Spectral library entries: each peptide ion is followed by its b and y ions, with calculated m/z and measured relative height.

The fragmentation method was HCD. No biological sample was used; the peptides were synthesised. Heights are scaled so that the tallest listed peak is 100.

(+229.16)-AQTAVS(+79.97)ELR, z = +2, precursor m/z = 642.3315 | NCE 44
175.119	100	y1
288.203	75	y2
301.207	32	b1
417.246	4	y3
429.266	27	b2
530.314	35	b3
601.351	34	b4
700.419	6	b5

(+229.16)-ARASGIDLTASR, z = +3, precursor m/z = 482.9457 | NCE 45
175.119	41	y1
229.158	11	b2++
262.151	7	y2
264.676	3	b3++
301.207	9	b1
308.192	2	b4++
333.188	11	y3
336.703	9	b5++
393.245	6	b6++
434.236	21	y4
450.759	100	b7++
457.308	2	b2
507.301	6	b8++
547.320	29	y5
557.825	3	b9++
615.378	1	b4
662.347	18	y6
672.399	5	b5
775.431	2	y7
785.483	3	b6
832.452	4	y8
900.510	15	b7
919.484	5	y9
990.521	5	y10
1013.594	1	b8

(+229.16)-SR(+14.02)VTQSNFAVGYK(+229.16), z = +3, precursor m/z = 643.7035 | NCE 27
270.173	2	y2++
293.697	1	b3++
348.218	7	y4++
376.276	14	y1
408.250	2	b5++
451.766	3	b6++
457.271	1	y6++
508.788	13	b7++
539.339	16	y2
582.322	43	b8++
596.361	77	y3
617.841	100	b9++
667.375	91	b10++
695.429	32	y4
695.886	23	b11++
766.466	14	y5
777.417	6	b12++
913.534	2	y6
1016.569	1	b7
1163.637	1	b8
1234.674	3	b9

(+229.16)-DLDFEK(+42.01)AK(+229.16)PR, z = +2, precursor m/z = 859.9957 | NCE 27
175.119	5	y1
272.172	27	y2
345.197	39	b1
435.790	5	y5++
458.281	15	b2
573.308	100	b3
573.845	59	y7++
629.430	10	y3
631.359	5	y8++
687.901	89	y9++
700.467	11	y4
720.377	7	b4
724.414	24	b8++
772.940	8	b9++
849.419	25	b5
870.572	30	y5
999.615	10	y6
1019.525	9	b6
1090.562	7	b7
1146.683	57	y7
1261.710	14	y8
1374.794	15	y9
1447.820	8	b8

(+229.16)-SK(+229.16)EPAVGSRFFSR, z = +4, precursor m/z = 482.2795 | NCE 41
175.119	44	y1
262.151	11	y2
267.145	7	y6+++
317.202	7	b1
337.734	26	b2++
356.698	2	y5++
400.214	3	y6++
402.255	100	b3++
409.219	20	y3
428.725	4	y7++
450.781	24	b4++
457.610	10	b9+++
478.259	8	y8++
486.300	87	b5++
506.633	2	b10+++
513.778	6	y9++
535.834	14	b6++
537.305	2	y12+++
555.656	2	b11+++
556.288	37	y4
562.304	55	y10++
564.345	13	b7++
584.666	15	b12+++
607.861	7	b8++
626.825	4	y11++
799.421	12	y6
803.503	2	b3
856.442	2	y7
971.593	1	b5
1123.601	5	y10

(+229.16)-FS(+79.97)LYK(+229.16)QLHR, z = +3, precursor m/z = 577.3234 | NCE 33
175.119	100	y1
312.178	12	y2
377.239	14	b1
425.262	7	y3
455.793	20	y5++
537.325	29	y6++
553.320	9	y4
589.325	13	b5++
593.867	78	y7++
653.354	11	b6++
677.366	3	y8++
709.896	13	b7++
778.426	23	b8++
820.384	2	b4

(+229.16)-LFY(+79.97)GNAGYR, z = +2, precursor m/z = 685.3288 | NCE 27
175.119	83	y1
338.182	26	y2
343.254	100	b1
395.204	37	y3
466.241	26	y4
490.323	21	b2
514.205	4	y8++
580.284	4	y5
637.305	13	y6
733.352	12	b3
790.374	4	b4
880.335	9	y7
904.417	20	b5
975.454	21	b6
1027.403	44	y8
1032.475	24	b7
1195.539	30	b8

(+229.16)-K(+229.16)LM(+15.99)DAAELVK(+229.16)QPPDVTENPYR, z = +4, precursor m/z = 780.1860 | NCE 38
175.119	84	y1
294.218	19	b1++
350.760	16	b2++
424.277	3	b3++
435.235	26	y3
481.791	42	b4++
517.309	10	b5++
545.762	10	y9++
549.278	48	y4
552.828	13	b6++
587.428	16	b1
591.323	10	y13+++
594.288	48	y10++
601.705	26	b10+++
617.349	42	b7++
644.392	39	b11+++
673.891	26	b8++
678.321	10	y5
700.512	3	b2
723.426	13	b9++
747.436	16	b14+++
779.368	13	y6
836.946	16	y12++
878.437	58	y7
886.481	10	y13++
902.055	6	b10++
943.023	10	y14++
993.464	13	y8
1007.544	6	y15++
1014.610	6	b12++
1078.581	13	y17++
1090.516	39	y9
1187.569	100	y10
1315.628	13	y11

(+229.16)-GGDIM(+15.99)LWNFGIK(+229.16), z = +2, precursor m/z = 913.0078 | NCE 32
287.192	6	b1
344.213	5	b2
376.276	80	y1
459.240	100	b3
489.360	13	y2
546.381	41	y3
572.324	27	b4
693.450	31	y4
719.360	19	b5
807.493	43	y5
832.444	18	b6
993.572	32	y6
1018.523	11	b7
1106.656	20	y7
1132.566	12	b8
1253.691	6	y8
1279.634	8	b9
1336.656	6	b10
1366.775	11	y9
1449.740	8	b11

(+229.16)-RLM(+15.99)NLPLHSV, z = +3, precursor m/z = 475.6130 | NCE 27
118.086	2	y1
205.118	18	y2
342.177	6	y3
380.720	1	b4++
437.263	19	b5++
485.789	11	b6++
542.331	100	b7++
552.314	2	y5
610.860	14	b8++
1083.655	2	b7

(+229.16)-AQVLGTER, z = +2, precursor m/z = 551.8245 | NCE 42
175.119	100	y1
301.207	41	b1
304.162	9	y2
405.209	3	y3
429.266	91	b2
462.231	16	y4
528.334	94	b3
575.315	18	y5
641.418	32	b4
674.383	14	y6
698.440	34	b5
799.488	12	b6
802.442	17	y7

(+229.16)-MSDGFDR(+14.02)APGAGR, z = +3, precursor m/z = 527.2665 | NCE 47
175.119	59	y1
229.130	19	y5++
232.140	7	y2
303.178	7	y3
349.706	41	y7++
360.199	32	y4
361.211	22	b1
448.243	12	b2
457.252	100	y5
509.265	40	y10++
526.755	9	b7++
528.289	48	y6
562.274	5	b8++
563.270	49	b3
620.291	39	b4
639.311	8	b10++
767.360	12	b5
882.386	21	b6